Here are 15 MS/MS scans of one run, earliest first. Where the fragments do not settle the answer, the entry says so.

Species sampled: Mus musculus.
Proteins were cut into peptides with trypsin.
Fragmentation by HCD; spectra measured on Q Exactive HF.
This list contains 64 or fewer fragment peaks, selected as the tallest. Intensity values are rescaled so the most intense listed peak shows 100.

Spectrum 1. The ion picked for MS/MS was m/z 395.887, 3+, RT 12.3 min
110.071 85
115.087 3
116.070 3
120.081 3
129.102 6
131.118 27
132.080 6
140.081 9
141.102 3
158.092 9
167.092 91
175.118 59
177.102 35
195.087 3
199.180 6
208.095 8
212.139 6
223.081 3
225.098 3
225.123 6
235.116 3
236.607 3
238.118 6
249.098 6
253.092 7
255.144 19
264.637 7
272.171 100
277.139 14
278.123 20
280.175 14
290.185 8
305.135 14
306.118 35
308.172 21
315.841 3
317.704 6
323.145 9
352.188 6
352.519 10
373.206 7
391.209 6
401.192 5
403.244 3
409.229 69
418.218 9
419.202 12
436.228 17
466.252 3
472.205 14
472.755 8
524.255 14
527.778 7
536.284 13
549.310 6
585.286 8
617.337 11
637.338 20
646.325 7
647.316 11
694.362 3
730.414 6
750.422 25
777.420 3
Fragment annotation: 272.171 = y2, 110.071 = immonium H, 409.229 = y3, 175.118 = y1, 750.422 = y6, 308.172 = internal H(cam)L, 637.338 = y5, 255.144 = y2-NH3, 436.228 = b3, 524.255 = y4, 280.175 = internal H(cam)L-CO, 536.284 = internal H(cam)LLD, 419.202 = b3-NH3, 323.145 = internal QH(cam), 158.092 = y1-NH3, 418.218 = b3-H2O, 472.755 = y7^2, 527.778 = y8-H2O^2, 253.092 = internal DH, 549.310 = b4, 225.123 = b2-NH3, 777.420 = b6, 235.116 = internal HP, 225.098 = internal DH-CO
Call: LQH(cam)LLDHPR [90%]
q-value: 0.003

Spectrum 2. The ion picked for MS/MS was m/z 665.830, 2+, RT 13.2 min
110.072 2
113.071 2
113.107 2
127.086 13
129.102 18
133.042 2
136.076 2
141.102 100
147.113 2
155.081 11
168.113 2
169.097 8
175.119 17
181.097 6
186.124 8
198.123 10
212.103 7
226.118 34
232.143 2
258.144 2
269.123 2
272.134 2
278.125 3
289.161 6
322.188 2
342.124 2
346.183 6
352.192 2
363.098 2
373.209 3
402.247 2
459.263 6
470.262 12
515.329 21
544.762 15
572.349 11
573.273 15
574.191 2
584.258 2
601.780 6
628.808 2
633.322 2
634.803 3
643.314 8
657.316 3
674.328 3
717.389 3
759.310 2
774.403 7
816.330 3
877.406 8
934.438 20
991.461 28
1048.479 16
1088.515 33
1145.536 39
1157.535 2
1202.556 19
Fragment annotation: 1145.536 = y10, 991.461 = y8, 515.329 = y4, 934.438 = y7, 1202.556 = y11, 175.119 = y1, 1048.479 = y9, 573.273 = y10^2, 169.097 = b2-NH3, 186.124 = b2, 212.103 = internal GPG, 774.403 = y6, 289.161 = y2, 601.780 = y11^2, 657.316 = prec-NH3^2, 816.330 = b8, 402.247 = y3, 168.113 = b2-H2O, 133.042 = immonium C(cam), 272.134 = y2-NH3, 269.123 = internal GPGG, 322.188 = b4-H2O
Call: KGPGGC(cam)SD(cam)LLNR [65%] or K(cam)GPGGC(cam)SDLLNR [5%]
Same sequence; the site is what is uncertain.

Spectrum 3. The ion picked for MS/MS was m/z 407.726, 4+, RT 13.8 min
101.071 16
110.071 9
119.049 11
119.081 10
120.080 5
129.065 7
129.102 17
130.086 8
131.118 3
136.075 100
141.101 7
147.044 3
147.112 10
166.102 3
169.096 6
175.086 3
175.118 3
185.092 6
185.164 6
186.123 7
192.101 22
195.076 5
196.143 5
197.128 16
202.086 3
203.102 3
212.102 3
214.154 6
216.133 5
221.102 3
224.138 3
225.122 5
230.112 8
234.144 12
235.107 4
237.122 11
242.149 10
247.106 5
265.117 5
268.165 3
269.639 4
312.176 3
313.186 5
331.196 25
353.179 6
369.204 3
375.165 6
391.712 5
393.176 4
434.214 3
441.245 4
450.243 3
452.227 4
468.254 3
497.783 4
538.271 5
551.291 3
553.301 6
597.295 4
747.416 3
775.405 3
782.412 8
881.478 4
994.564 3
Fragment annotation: 136.075 = immonium Y, 331.196 = y3, 129.102 = y1-H2O, 101.071 = immonium Q, 234.144 = y2, 237.122 = a2, 242.149 = internal QL, 147.112 = y1, 110.071 = immonium H, 782.412 = y6, 230.112 = internal TQ, 130.086 = y1-NH3, 375.165 = b3-H2O, 553.301 = y9-NH3^2, 214.154 = internal QL-CO, 185.092 = internal PS, 313.186 = y3-H2O, 265.117 = b2, 247.106 = b2-H2O, 391.712 = y6^2, 216.133 = y2-H2O, 597.295 = y5, 393.176 = b3, 441.245 = y7^2, 497.783 = y8^2, 881.478 = y7, 468.254 = y4, 994.564 = y8, 450.243 = y4-H2O, 212.102 = internal TQ-H2O, 551.291 = internal VK(cam)EH, 166.102 = y3^2
Call: YTQLQLVK(cam)EHPSK [75%]

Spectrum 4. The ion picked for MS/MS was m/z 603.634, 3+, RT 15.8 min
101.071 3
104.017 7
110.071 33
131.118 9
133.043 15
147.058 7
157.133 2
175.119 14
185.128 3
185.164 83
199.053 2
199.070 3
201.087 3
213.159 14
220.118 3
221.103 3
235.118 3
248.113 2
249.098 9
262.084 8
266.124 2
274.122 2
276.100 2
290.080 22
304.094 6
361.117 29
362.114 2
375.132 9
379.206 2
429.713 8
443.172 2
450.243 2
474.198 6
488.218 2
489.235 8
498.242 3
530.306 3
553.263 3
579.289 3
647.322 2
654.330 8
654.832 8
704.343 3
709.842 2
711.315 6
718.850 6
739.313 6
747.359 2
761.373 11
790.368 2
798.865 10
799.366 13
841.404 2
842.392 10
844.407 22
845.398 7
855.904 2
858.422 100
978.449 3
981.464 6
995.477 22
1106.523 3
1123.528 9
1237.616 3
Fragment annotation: 858.422 = y7, 185.164 = a2, 110.071 = immonium H, 361.117 = internal C(cam)EA, 995.477 = y8, 290.080 = internal C(cam)E, 133.043 = immonium C(cam), 213.159 = b2, 175.119 = y1, 799.366 = y13^2+i, 761.373 = y6, 798.865 = y13^2, 1123.528 = y9, 654.832 = y11^2+i, 262.084 = internal C(cam)E-CO, 429.713 = y7^2, 654.330 = y11^2, 718.850 = y12^2, 474.198 = internal LC(cam)EA, 704.343 = y5, 498.242 = y8^2, 101.071 = immonium Q, 201.087 = internal EA, 185.128 = internal AL, 553.263 = b10^2, 235.118 = internal HP, 1106.523 = y9-NH3, 530.306 = y4, 978.449 = y8-NH3, 379.206 = internal LQH, 266.124 = internal QH, 790.368 = y13-NH3^2, 841.404 = y7-NH3, 157.133 = internal AL-CO, 450.243 = internal ALQH, 274.122 = internal LC(cam), 709.842 = y12-H2O^2
Call: VLC(cam)EALQHPGC(pam)NIQR [90%]
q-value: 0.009

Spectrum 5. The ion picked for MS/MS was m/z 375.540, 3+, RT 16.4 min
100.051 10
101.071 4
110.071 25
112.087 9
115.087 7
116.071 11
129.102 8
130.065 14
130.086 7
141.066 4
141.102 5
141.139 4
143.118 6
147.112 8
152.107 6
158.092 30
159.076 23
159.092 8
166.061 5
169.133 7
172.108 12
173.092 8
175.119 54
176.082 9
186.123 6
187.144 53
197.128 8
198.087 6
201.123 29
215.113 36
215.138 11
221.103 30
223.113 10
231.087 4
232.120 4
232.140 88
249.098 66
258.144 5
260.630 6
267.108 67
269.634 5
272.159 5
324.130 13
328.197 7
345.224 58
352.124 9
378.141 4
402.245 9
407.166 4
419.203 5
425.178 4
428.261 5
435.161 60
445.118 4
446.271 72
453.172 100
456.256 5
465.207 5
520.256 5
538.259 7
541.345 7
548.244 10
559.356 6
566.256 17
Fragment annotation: 453.172 = b3, 232.140 = y2, 446.271 = y4, 267.108 = b2, 249.098 = b2-H2O, 435.161 = b3-H2O, 345.224 = y3, 175.119 = y1, 187.144 = internal LT-CO, 215.113 = y2-NH3, 158.092 = y1-NH3, 110.071 = immonium H, 566.256 = b4, 324.130 = internal HE(cam), 215.138 = internal LT, 548.244 = b4-H2O, 112.087 = immonium R-NH3, 197.128 = internal LT-H2O, 541.345 = y5-H2O, 538.259 = a4, 328.197 = y3-NH3, 559.356 = y5, 272.159 = internal TIG, 428.261 = y4-H2O, 425.178 = a3
Call: EHE(cam)LLTIGR [60%] or EH(cam)ELLTIGR [10%] or E(cam)HELLTIGR [5%]
Same sequence; the site is what is uncertain.

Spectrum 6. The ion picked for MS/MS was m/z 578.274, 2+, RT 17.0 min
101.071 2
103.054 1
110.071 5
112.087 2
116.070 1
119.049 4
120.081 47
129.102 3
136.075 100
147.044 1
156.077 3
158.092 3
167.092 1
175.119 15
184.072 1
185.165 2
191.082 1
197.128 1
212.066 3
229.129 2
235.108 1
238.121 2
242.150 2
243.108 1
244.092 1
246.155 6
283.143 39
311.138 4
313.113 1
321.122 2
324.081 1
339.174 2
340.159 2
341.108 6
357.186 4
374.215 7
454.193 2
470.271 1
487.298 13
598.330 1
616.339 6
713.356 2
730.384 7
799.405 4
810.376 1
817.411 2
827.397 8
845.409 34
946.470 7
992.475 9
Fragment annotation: 136.075 = immonium Y, 120.081 = immonium F, 283.143 = a2, 845.409 = y7, 175.119 = y1, 487.298 = y4, 992.475 = y8, 827.397 = y7-H2O, 374.215 = y3, 730.384 = y6, 246.155 = y2, 616.339 = y5, 311.138 = b2, 357.186 = y3-NH3, 158.092 = y1-NH3, 242.150 = internal LQ, 101.071 = immonium Q, 229.129 = y2-NH3, 713.356 = y6-NH3, 112.087 = immonium R-NH3, 470.271 = y4-NH3, 244.092 = internal NE, 598.330 = y5-H2O
Call: YFS(fo)NELQAR [90%]
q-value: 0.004

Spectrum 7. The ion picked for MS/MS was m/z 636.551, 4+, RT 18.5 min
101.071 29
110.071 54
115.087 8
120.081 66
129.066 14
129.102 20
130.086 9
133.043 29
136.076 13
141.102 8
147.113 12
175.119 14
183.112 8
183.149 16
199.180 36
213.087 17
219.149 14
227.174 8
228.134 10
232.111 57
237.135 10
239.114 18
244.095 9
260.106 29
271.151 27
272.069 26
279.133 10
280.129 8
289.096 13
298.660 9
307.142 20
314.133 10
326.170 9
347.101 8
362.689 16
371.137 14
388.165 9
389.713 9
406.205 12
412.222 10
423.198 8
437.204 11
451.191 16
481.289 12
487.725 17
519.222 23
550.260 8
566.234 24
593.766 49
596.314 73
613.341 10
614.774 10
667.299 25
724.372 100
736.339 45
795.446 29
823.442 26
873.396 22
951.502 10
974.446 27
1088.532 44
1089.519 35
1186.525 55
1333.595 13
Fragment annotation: none
Call: unidentified

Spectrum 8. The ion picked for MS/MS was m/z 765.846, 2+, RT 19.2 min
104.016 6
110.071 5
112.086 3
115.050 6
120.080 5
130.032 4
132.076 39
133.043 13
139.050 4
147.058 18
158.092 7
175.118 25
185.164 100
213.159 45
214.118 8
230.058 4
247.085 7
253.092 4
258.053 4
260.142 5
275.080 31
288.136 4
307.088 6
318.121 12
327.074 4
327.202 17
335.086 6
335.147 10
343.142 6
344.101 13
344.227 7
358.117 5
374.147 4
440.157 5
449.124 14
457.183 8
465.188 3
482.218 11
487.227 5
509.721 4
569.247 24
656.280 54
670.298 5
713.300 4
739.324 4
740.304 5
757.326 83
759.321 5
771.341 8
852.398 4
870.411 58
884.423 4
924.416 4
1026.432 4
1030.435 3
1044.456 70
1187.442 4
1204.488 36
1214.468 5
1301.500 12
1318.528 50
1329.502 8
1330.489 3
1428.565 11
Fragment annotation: 185.164 = a2, 757.326 = y6, 1044.456 = y8, 870.411 = y7, 656.280 = y5, 1318.528 = y10, 213.159 = b2, 1204.488 = y9, 275.080 = internal NC(cam), 175.118 = y1, 569.247 = y4, 327.202 = b3, 449.124 = internal NC(cam)C(pam), 133.043 = immonium C(cam), 1301.500 = y10-NH3, 318.121 = y2-NH3, 482.218 = y3, 335.147 = y2, 214.118 = internal VN, 247.085 = internal NC(cam)-CO, 158.092 = y1-NH3, 260.142 = internal C(pam)L-CO, 120.080 = immonium F, 740.304 = y6-NH3, 487.227 = b4, 852.398 = y7-H2O, 374.147 = internal VNC(cam), 288.136 = internal C(pam)L, 465.188 = y3-NH3, 112.086 = immonium R-NH3
Call: LVNC(cam)C(pam)LTSSFC(cam)R [90%]
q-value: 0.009

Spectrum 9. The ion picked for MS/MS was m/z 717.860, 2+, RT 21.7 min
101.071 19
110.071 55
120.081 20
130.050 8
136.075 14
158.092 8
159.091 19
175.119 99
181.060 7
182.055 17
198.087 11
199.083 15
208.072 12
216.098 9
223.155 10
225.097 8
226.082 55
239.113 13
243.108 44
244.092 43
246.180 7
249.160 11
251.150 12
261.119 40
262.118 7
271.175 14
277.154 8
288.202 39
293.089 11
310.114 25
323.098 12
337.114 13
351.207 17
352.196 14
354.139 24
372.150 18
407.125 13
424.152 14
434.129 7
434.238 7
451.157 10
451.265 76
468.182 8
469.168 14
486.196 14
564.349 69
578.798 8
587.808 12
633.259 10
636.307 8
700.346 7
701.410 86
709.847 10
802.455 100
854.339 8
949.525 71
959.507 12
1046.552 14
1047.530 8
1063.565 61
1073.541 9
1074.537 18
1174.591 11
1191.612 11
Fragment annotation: 802.455 = y6, 175.119 = y1, 701.410 = y5, 451.265 = y3, 949.525 = y7, 564.349 = y4, 1063.565 = y8, 226.082 = b2-H2O, 110.071 = immonium H, 243.108 = internal NQ, 244.092 = b2, 288.202 = y2, 354.139 = b3-H2O, 120.081 = immonium F, 101.071 = immonium Q, 372.150 = b3, 351.207 = y5^2, 469.168 = b4-NH3, 271.175 = y2-NH3, 136.075 = immonium Y, 352.196 = internal THL, 486.196 = b4, 239.113 = internal TH, 251.150 = internal HL, 587.808 = y9-NH3^2, 249.160 = internal LY-CO, 1174.591 = y9-NH3, 223.155 = internal HL-CO, 633.259 = b5, 216.098 = a2, 130.050 = b1, 158.092 = y1-NH3, 854.339 = b7-NH3, 277.154 = internal LY, 468.182 = b4-H2O, 434.238 = y3-NH3, 262.118 = internal NF
Call: (fo)-TNQNFTHLYLR [85%]
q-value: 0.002

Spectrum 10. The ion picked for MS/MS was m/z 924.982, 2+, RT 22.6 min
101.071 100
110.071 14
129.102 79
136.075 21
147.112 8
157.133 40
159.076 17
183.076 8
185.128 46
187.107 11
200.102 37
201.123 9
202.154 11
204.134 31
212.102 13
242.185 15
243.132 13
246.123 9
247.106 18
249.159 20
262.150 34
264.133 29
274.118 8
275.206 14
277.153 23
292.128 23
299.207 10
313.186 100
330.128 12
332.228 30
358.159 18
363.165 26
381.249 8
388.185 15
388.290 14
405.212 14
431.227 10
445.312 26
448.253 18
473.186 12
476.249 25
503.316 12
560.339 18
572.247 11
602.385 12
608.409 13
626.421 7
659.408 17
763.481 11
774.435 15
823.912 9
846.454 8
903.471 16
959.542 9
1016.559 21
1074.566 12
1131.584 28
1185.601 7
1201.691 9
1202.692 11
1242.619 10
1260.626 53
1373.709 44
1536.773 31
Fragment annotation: 313.186 = b3, 101.071 = immonium Q, 129.102 = y1-H2O, 1260.626 = y10, 185.128 = b2, 1373.709 = y11, 157.133 = a2, 200.102 = internal AQ, 1536.773 = y12, 332.228 = y2, 264.133 = internal QY-CO, 1131.584 = y9, 363.165 = internal AQY, 445.312 = y3, 476.249 = b4, 292.128 = internal QY, 277.153 = internal YL, 136.075 = immonium Y, 1016.559 = y8, 249.159 = internal YL-CO, 560.339 = y4, 358.159 = internal LED, 448.253 = a4, 659.408 = y5, 903.471 = y7, 774.435 = y6, 405.212 = internal QYL, 243.132 = internal LE, 330.128 = internal DVD, 473.186 = internal DLED, 299.207 = internal LK(cam), 1242.619 = y10-H2O, 823.912 = y13-H2O^2, 147.112 = y1
Call: LAQYLEDLEDVDLK(cam)K [40%] or LAQYLEDLED(cam)VDLKK [15%] or LAQYLEDLEDVD(cam)LKK [15%]
Same sequence; the site is what is uncertain.

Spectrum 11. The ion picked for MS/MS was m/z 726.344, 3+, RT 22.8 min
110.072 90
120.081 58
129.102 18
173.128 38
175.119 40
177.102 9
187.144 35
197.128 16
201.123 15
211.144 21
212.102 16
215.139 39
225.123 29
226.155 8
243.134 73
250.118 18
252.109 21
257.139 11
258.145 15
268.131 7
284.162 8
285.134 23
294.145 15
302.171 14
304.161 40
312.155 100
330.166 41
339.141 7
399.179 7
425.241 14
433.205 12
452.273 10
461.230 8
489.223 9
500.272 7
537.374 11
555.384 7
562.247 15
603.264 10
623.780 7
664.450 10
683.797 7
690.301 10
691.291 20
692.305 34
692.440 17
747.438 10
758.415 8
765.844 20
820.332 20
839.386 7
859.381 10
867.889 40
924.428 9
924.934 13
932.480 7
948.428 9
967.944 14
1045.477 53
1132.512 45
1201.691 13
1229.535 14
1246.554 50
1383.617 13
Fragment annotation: 312.155 = b3-H2O, 110.072 = immonium H, 243.134 = b2, 120.081 = immonium F, 1045.477 = y8, 1246.554 = y10, 1132.512 = y9, 330.166 = b3, 304.161 = y2, 867.889 = y14^2, 175.119 = y1, 215.139 = a2, 173.128 = internal LS-CO, 692.305 = y11^2, 225.123 = b2-H2O, 285.134 = internal FH, 252.109 = internal HN, 820.332 = y6, 691.291 = y5, 765.844 = y12^2, 562.247 = y4, 258.145 = internal KE, 201.123 = internal LS, 302.171 = a3, 967.944 = y16^2, 425.241 = b4-H2O, 1229.535 = y10-NH3, 924.934 = y15^2+i, 1383.617 = y11, 433.205 = y3, 257.139 = internal FH-CO, 859.381 = y14-NH3^2, 489.223 = internal GFFH, 924.428 = y15^2, 948.428 = y7, 226.155 = internal PK, 683.797 = y11-NH3^2, 339.141 = internal HNS, 839.386 = y13^2, 623.780 = y10^2, 500.272 = b5, 399.179 = internal FHN
Call: (fo)-TLSLGFFHNSPKEEEEER [85%]
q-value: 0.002

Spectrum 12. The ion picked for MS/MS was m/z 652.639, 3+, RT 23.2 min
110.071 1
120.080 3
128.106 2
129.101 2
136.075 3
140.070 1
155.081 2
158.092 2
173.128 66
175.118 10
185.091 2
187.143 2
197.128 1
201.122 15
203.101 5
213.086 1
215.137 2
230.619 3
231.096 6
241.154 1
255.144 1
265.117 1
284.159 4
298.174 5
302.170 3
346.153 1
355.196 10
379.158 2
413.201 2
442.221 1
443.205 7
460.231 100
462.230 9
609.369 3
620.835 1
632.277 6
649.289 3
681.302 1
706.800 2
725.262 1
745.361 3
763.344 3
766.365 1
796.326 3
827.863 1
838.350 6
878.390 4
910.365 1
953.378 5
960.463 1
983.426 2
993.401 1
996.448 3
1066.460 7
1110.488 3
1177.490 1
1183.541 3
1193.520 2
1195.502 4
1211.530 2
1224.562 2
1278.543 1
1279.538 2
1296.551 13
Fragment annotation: 460.231 = y4, 173.128 = a2, 201.122 = b2, 175.118 = y1, 443.205 = y4-NH3, 632.277 = y6, 231.096 = internal TE, 203.101 = internal TE-CO, 878.390 = y16^2, 284.159 = b3-H2O, 649.289 = y12^2, 745.361 = y7, 763.344 = y14^2, 996.448 = b9, 1183.541 = a11, 1110.488 = b10, 302.170 = b3, 230.619 = y4^2, 155.081 = internal PG, 187.143 = internal LT-CO, 158.092 = y1-NH3, 706.800 = y13^2, 1211.530 = b11, 215.137 = internal LT, 1193.520 = b11-H2O, 413.201 = b4-H2O, 185.091 = internal DP-CO, 442.221 = y4-H2O, 197.128 = internal LT-H2O, 827.863 = y15^2, 213.086 = internal DP, 346.153 = y3-NH3
Call: SLTELDLSDNTLGDPGMR, carrying a sodium ion in place of a proton (+21.982 Da) at an undetermined site [90%]

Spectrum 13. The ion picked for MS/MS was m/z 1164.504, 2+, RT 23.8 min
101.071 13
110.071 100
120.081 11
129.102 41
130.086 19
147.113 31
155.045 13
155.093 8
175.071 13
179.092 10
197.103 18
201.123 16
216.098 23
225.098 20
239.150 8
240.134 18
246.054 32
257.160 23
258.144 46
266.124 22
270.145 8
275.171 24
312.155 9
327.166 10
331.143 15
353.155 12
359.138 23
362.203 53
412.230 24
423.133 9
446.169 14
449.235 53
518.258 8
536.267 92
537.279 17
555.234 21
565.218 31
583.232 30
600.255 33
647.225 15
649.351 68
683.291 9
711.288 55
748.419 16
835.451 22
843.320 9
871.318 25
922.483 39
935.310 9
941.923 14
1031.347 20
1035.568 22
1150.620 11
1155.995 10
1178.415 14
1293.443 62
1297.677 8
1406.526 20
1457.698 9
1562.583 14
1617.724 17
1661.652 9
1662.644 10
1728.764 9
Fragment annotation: 110.071 = immonium H, 536.267 = y5, 649.351 = y6, 1293.443 = b10, 711.288 = b6, 362.203 = y3, 449.235 = y4, 258.144 = y2-NH3, 129.102 = y1-H2O, 922.483 = y9, 246.054 = b2, 565.218 = b5-H2O, 147.113 = y1, 583.232 = b5, 871.318 = b7, 275.171 = y2, 216.098 = internal SQ, 257.160 = y2-H2O, 359.138 = b3, 266.124 = internal HQ, 1035.568 = y10, 835.451 = y8, 555.234 = a5, 1031.347 = b8, 225.098 = internal SH, 1406.526 = b11, 130.086 = y1-NH3, 197.103 = internal SH-CO, 1617.724 = y14, 201.123 = internal LS, 748.419 = y7, 647.225 = b10^2, 331.143 = a3, 446.169 = b4, 1562.583 = b13-H2O, 1178.415 = b9, 941.923 = y16^2, 101.071 = immonium Q, 175.071 = internal SS, 353.155 = internal SHQ, 120.081 = immonium F, 1662.644 = b14-NH3, 1155.995 = prec-NH3^2, 423.133 = internal C(cam)FD, 683.291 = a6, 1661.652 = b14-H2O, 1728.764 = y15-NH3, 843.320 = a7, 1457.698 = y13, 518.258 = y5-H2O
Call: (fo)-C(cam)GLSHQC(cam)C(cam)FDISSVLSSSQK [70%]

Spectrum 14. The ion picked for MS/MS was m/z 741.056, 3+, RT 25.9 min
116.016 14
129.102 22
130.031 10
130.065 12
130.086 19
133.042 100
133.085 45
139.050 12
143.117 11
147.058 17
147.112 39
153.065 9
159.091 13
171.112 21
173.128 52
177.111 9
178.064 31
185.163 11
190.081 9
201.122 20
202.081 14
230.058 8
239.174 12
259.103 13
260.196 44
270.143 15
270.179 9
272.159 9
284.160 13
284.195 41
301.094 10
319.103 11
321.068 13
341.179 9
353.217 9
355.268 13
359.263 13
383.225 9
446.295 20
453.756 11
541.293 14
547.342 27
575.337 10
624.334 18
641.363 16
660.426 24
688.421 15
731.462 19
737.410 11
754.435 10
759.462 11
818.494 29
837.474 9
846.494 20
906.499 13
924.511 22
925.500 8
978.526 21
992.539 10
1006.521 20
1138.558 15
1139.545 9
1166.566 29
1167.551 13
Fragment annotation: 133.042 = immonium C(cam), 260.196 = y2, 284.195 = b3, 147.112 = y1, 547.342 = y5, 660.426 = y6, 924.511 = b10-H2O, 129.102 = y1-H2O, 171.112 = b2, 846.494 = y8, 446.295 = y4, 1006.521 = y9, 130.086 = y1-NH3, 731.462 = y7, 624.334 = b7-NH3, 641.363 = b7, 259.103 = internal NSG, 359.263 = y3, 143.117 = a2, 737.410 = b8-NH3, 754.435 = b8, 272.159 = internal GLT, 837.474 = b9-H2O, 270.179 = internal GLV, 925.500 = b10-NH3
Call: LGLVNSGLTSIC(cam)C(cam)S(fo)ALTSVLK [45%] or LGLVNSGLTS(fo)IC(cam)C(cam)SALTSVLK [20%] or LGLVNSGLTSIC(cam)C(cam)SALT(fo)SVLK [15%]
Same sequence; the site is what is uncertain.

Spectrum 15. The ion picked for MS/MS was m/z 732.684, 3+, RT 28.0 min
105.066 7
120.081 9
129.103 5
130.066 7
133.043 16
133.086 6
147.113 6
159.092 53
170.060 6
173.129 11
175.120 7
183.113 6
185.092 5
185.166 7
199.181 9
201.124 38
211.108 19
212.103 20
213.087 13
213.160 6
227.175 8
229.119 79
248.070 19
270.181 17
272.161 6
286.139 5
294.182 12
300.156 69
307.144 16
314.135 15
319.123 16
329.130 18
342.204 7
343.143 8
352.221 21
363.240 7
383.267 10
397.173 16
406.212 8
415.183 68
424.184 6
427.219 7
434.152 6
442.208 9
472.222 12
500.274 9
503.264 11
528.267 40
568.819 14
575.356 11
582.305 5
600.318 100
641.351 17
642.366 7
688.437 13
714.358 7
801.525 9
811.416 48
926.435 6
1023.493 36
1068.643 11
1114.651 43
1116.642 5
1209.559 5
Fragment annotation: 600.318 = y5, 229.119 = b2, 300.156 = b3, 415.183 = b4, 159.092 = immonium W, 811.416 = y7, 528.267 = b5, 201.124 = a2, 1023.493 = y9, 212.103 = internal PN, 248.070 = internal SC(cam), 211.108 = b2-H2O, 641.351 = b6, 133.043 = immonium C(cam), 397.173 = b4-H2O, 307.144 = y2, 213.087 = internal PD, 294.182 = internal PPV, 503.264 = y4, 500.274 = a5, 199.181 = internal LI-CO, 406.212 = y3, 227.175 = internal LI, 714.358 = y6, 185.166 = internal IV-CO, 342.204 = internal DLI, 213.160 = internal IV, 272.161 = a3, 926.435 = y8, 434.152 = internal SC(cam)W, 147.113 = y1, 424.184 = internal PDPN, 129.103 = y1-H2O, 185.092 = internal PD-CO
Call: (fo)-SLADLIVSC(cam)WPDPNPPVC(cam)K [85%]
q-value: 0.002